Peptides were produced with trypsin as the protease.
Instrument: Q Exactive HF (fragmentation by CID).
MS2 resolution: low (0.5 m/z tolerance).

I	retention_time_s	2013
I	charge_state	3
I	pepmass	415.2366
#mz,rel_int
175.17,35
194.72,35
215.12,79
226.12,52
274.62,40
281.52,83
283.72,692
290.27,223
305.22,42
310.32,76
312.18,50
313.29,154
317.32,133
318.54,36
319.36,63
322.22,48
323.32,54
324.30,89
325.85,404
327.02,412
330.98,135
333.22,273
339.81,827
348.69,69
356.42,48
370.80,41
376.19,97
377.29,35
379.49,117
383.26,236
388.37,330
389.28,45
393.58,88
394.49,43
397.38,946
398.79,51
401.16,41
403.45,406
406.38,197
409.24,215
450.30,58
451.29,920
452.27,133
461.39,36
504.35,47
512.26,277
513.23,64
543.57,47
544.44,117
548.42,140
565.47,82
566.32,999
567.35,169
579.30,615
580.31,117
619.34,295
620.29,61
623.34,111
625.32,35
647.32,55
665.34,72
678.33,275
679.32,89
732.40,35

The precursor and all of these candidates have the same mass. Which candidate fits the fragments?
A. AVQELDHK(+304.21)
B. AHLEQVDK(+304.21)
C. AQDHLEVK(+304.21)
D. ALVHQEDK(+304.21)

B
Counting the matched b and y ions gives 4 for A, 13 for B, 7 for C and 8 for D.

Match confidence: 0.95
Peak identities: 451.29 = y1, 566.32 = y2, 283.72 = y2 2+, 665.34 = y3, 333.22 = y3 2+, 322.22 = b3, 579.30 = b5, 290.27 = b5 2+, 678.33 = b6, 339.81 = b6 2+, 388.37 = b7-H2O 2+ or y4-H2O 2+, 397.38 = y4 2+ or b7 2+, 409.24 = precursor-H2O 3+, 452.27 = y1 isotope, 567.35 = y2 isotope, 580.31 = b5 isotope, 679.32 = b6 isotope